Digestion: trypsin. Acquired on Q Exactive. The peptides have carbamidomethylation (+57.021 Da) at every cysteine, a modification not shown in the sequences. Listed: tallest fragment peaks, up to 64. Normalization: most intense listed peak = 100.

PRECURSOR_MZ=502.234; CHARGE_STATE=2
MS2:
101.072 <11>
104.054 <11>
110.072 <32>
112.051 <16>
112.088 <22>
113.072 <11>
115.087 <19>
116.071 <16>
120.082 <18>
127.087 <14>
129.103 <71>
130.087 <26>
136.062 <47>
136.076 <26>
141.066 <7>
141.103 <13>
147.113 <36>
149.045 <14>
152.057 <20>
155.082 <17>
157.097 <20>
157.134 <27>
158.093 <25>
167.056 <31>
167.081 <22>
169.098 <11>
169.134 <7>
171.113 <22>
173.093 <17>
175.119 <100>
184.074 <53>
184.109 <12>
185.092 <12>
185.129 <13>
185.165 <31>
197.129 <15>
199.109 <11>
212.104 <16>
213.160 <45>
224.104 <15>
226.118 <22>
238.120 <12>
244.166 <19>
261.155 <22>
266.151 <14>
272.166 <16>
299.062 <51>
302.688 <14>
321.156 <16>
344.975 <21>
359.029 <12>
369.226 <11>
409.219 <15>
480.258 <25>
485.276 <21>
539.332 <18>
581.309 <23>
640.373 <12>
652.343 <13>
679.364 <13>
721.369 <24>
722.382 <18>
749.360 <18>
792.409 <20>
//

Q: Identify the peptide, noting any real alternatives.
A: LAS[Phospho]ATAAYR
Confidence: almost certain

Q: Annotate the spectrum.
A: 112.088 immonium R-NH3 | 136.076 immonium Y | 157.134 a2 | 158.093 y1-NH3 | 175.119 y1 | 185.129 b2 | 321.156 y2-NH3 | 409.219 y3 | 480.258 y4 | 581.309 y5 | 652.343 y6 | 721.369 y7-H3PO4 | 792.409 y8-H3PO4